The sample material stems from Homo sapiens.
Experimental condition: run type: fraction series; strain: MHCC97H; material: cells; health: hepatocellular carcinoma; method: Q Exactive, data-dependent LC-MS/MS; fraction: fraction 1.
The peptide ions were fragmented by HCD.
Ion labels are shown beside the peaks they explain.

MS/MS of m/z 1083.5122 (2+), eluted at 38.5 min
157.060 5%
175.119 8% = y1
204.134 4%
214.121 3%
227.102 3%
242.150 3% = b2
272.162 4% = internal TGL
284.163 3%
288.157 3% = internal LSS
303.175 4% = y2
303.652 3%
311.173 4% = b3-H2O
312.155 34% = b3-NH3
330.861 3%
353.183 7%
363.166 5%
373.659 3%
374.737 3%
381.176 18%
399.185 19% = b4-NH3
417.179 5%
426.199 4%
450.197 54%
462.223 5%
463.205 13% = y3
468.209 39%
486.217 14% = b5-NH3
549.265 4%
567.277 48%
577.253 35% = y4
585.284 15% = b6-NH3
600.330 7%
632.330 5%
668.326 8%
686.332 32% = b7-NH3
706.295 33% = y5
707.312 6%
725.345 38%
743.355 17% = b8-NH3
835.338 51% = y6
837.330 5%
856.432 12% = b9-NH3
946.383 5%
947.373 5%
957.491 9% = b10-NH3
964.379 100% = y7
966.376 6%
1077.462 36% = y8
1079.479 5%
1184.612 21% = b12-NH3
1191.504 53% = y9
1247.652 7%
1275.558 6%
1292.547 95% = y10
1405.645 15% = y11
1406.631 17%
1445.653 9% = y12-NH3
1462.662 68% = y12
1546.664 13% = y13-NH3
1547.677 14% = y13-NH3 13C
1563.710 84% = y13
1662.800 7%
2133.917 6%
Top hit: QLSSSVTGLTNIEEENC[Carbamidomethyl]QR isolated at M+1
Posterior probability: 0.90
Alternative assignments: none
PTMs: carbamidomethylation on C17
Formula: C86H145N27O36S
Species: Homo sapiens
Order not fixed by the main ion series: Q1-L2, S3-V6